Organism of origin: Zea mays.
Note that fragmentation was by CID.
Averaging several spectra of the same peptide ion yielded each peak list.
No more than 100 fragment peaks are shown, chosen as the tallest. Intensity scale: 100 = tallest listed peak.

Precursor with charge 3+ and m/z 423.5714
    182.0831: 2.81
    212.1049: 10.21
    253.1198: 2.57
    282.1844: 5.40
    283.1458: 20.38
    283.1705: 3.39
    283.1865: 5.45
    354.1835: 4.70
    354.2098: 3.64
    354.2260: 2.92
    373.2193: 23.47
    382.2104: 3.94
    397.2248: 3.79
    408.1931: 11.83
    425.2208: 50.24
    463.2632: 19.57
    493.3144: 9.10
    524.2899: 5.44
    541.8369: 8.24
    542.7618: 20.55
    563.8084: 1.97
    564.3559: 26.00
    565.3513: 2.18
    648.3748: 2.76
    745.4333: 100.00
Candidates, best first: {"AAPNAVPGKPLAY": "99%"}
Calculated mass: 1267.6925 Da
Assigned peaks: 182.0831 -> y1+, 253.1198 -> y2+, 463.2632 -> y4+, 648.3748 -> y6+, 745.4333 -> y7+, 373.2193 -> y7++, 563.8084 -> y11++, 354.1835 -> b4+, 425.2208 -> b5+, 524.2899 -> b6+, 408.1931 -> b5-NH3+, 397.2248 -> a5+, 212.1049 -> int PN, 282.1844 -> int PLA, 283.1458 -> int APN, 382.2104 -> int PNAV, 493.3144 -> int PGKPL, 564.3559 -> int PGKPLA, 565.3513 -> int PGKPLA isotope